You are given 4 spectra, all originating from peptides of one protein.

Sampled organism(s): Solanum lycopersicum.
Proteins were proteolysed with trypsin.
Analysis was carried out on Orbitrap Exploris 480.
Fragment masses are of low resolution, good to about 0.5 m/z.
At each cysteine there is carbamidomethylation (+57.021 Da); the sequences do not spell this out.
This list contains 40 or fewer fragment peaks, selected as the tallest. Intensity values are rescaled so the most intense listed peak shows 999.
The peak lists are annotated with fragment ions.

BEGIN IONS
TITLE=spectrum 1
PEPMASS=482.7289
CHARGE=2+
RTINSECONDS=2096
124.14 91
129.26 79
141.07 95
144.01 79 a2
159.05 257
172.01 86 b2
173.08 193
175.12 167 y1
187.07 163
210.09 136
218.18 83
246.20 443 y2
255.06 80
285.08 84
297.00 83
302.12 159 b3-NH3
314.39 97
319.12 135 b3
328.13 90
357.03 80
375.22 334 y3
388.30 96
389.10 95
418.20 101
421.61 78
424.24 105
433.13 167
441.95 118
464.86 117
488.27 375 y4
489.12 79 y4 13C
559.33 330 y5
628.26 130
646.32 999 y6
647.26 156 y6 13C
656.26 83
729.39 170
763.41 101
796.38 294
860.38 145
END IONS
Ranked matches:
#1 NGM[+15.9949]SALEAR (confidence 99%)

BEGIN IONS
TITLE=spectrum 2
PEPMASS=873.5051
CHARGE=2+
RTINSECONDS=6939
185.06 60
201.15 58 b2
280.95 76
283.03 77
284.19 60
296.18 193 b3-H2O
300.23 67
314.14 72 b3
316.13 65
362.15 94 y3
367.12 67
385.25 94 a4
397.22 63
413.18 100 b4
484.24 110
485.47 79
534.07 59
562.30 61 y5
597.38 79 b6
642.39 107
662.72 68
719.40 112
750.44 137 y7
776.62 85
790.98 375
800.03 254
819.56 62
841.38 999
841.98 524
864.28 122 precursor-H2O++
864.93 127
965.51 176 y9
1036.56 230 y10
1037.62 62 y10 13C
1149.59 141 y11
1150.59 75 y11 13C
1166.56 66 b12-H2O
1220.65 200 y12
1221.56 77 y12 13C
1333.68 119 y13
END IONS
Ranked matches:
#1 ISLVIALASQTSSLSQK (confidence 99%)

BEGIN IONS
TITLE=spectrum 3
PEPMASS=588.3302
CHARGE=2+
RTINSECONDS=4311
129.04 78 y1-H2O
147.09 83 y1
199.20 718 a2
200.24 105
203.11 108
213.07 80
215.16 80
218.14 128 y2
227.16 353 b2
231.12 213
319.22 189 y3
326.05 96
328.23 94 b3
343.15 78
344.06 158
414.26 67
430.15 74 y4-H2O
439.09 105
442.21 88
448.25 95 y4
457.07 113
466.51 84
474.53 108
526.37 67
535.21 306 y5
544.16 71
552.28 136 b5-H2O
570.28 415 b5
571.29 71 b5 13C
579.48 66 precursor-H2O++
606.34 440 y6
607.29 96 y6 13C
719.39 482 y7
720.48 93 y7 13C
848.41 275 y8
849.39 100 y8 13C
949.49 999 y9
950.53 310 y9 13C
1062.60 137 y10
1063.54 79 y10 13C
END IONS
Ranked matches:
#1 LLTELASETAK (confidence 99%)

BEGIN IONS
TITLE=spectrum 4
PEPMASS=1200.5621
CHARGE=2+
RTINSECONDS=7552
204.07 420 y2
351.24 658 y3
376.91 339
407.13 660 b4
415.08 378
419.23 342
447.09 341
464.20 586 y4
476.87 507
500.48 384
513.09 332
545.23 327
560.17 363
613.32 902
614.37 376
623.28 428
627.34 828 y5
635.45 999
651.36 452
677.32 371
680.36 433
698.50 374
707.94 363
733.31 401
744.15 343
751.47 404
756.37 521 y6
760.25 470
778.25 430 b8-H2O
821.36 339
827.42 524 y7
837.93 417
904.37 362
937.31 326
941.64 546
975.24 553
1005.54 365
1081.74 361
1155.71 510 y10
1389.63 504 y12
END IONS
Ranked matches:
#1 SGFDFNGASQSFNTLAEYLFGK (confidence 99%)

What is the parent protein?
Heme-binding-like protein At3g10130, chloroplastic (LOC101258421, A0A3Q7IMK9).

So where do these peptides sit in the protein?
NGMSALEAR (40-48), ISLVIALASQTSSLSQK (49-65), LLTELASETAK (66-76), SGFDFNGASQSFNTLAEYLFGK (132-153).

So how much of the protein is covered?
Covered: 59 of 294 residues = 20%.